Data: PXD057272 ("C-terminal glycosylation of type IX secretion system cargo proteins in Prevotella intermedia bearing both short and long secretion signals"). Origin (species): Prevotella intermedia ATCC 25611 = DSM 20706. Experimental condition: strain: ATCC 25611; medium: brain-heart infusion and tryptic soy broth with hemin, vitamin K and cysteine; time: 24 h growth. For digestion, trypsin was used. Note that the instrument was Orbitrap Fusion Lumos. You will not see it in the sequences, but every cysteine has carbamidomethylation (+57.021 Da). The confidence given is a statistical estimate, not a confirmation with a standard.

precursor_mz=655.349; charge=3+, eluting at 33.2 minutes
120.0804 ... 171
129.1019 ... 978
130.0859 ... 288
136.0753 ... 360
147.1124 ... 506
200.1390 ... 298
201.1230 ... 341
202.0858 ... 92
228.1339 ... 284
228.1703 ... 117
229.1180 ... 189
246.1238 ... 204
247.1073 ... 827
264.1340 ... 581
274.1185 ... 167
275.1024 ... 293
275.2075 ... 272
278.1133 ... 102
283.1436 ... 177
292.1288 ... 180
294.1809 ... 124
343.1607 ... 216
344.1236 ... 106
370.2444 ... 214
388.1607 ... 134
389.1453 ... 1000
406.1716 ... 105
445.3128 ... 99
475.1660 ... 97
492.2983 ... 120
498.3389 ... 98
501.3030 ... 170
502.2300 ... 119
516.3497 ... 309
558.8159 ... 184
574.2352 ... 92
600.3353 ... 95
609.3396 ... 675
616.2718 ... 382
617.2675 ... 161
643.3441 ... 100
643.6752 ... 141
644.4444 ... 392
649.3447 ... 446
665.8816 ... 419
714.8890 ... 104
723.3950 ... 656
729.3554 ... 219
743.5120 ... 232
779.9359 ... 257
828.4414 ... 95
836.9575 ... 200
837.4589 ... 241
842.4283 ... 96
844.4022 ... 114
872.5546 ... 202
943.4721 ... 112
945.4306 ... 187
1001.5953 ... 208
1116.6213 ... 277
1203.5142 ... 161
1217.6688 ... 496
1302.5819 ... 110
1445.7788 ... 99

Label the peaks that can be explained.
147.1124 = y1 +K, 275.2075 = y2 +K, 445.3128 = y4 +AV, 516.3497 = y5 +A, 644.4444 = y6 +K, 743.5120 = y7 +V, 872.5546 = y8 +E, 1001.5953 = y9 +E, 501.3030 = y9²⁺, 1116.6213 = y10 +D, 558.8159 = y10²⁺, 1217.6688 = y11 +T, 609.3396 = y11²⁺, 665.8816 = y12²⁺ +I, 1445.7788 = y13 +D, 723.3950 = y13²⁺, 779.9359 = y14²⁺ +L, 836.9575 = y15²⁺ +N, 292.1288 = b2 +QY, 406.1716 = b3 +N, 129.1019 = y1-H2O, 130.0859 = y1-NH3, 492.2983 = y9-H2O²⁺, 600.3353 = y11-H2O²⁺, 828.4414 = y15-NH3²⁺, 274.1185 = b2-H2O, 275.1024 = b2-NH3, 388.1607 = b3-H2O, 389.1453 = b3-NH3, 502.2300 = b4-NH3, 616.2718 = b5-H2O, 729.3554 = b6-H2O, 945.4306 = b8-H2O, 1203.5142 = b10-H2O, 1302.5819 = b11-H2O, 264.1340 = a2, 649.3447 = precursor-H2O³⁺, 200.1390 = int. KA, 201.1230 = int. LD-CO, 228.1339 = int. NL, 228.1703 = int. VK, 229.1180 = int. LD, 278.1133 = int. YN, 343.1607 = int. NLD, 370.2444 = int. VKAA, 475.1660 = int. TDEE, 136.0753 = immonium Y, 837.4589 = y15²⁺ isotope

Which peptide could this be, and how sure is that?
QYNLDITDEEVKAAVKK (very strong)

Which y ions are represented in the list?
y1, y2, y4, y5, y6, y7, y8, y9, y10, y11, y12, y13, y14 and y15.

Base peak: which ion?
The signal at m/z 389.1453 corresponds to b3-NH3, namely the first 3 residues (QYN), charge 1+ after loss of ammonia.

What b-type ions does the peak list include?
b2 and b3.